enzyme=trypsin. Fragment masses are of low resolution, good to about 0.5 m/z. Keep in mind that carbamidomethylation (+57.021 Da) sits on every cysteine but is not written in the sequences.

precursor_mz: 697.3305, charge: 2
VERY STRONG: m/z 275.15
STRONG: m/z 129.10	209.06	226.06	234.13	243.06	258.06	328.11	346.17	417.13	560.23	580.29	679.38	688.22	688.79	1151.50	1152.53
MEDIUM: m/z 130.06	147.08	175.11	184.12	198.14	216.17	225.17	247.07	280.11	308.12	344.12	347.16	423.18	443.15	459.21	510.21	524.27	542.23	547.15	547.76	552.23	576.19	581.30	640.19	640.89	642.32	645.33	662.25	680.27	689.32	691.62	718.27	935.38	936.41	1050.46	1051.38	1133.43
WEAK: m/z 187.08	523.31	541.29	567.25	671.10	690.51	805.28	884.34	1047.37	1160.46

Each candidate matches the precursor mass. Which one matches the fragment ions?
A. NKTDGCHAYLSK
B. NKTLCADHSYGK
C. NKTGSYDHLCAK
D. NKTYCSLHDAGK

NKTDGCHAYLSK, listed as A.

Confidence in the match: firm
Matched peaks: 129.10: y1-18; 147.08: y1; 216.17: y2-18; 225.17: b2-18; 226.06: b2-17; 234.13: y2; 243.06: b2; 344.12: b3; 347.16: y3; 459.21: b4; 510.21: y4; 576.19: y10^2; 581.30: y5; 640.19: y11^2; 688.22: parent-18^2; 718.27: y6; 884.34: b8; 935.38: y8; 936.41: y8+i; 1047.37: b9; 1050.46: y9; 1051.38: y9+i; 1133.43: y10-18; 1151.50: y10; 1152.53: y10+i; 1160.46: b10